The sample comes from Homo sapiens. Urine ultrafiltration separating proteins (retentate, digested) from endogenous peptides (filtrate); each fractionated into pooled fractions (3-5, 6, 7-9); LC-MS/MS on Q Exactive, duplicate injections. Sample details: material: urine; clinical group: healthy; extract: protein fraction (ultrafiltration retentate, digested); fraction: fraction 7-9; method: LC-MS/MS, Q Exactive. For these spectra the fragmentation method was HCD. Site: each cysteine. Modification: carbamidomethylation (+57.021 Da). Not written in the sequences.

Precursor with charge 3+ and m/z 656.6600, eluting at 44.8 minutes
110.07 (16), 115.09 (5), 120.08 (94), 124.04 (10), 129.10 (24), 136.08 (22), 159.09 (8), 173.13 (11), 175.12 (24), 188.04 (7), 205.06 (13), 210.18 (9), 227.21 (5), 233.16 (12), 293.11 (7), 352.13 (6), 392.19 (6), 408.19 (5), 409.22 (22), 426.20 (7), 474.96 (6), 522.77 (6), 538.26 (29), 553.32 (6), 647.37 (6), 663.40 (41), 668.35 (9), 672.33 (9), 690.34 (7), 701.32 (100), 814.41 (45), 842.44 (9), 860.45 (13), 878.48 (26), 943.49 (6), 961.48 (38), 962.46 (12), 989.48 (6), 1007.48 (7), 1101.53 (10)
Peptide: EAKDVFLGM[Oxidation]FLYEYAR (99%)
Mods: oxidation on M9
Error: +4.2 ppm
Intensity explained: 67%
Bonds covered: 8 of 15
Protein: Albumin (ALB, P02768)
Measured neutral mass: 1966.958 Da
Order not fixed by the main ion series: E1-F6, L7-G8, Y14-A15
Peak labels: 701.32 (y5), 120.08 (immonium F), 814.41 (y6), 961.48 (y7), 538.26 (y4), 175.12 (y1), 136.08 (immonium Y), 409.22 (y3), 860.45 (b8), 205.06 (int(GM[Oxidation])), 1101.53 (y9-CH4SO), 842.44 (b8-H2O), 672.33 (b6-H2O), 426.20 (b4-H2O), 1007.48 (b9), 293.11 (int(YE)), 690.34 (b6), 352.13 (int(GM[Oxidation]F)), 943.49 (b9-CH4SO), 392.19 (y3-NH3)